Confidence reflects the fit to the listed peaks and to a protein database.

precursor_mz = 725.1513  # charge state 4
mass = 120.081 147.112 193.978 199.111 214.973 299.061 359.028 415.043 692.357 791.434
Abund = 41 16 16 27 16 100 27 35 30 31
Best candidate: TPGNIVAIRPLKDGVIADFEVTEAMLK
Match confidence: 60%
Could also be: something unlisted 40%
Peak labels:
Imm-F	120.081
y1	147.112
b2	199.111
y6	692.357
y7	791.434

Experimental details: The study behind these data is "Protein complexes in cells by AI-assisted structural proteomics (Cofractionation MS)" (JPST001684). The sample material stems from Bacillus subtilis subsp. subtilis str. 168. The protease used was trypsin. Recorded on Q Exactive.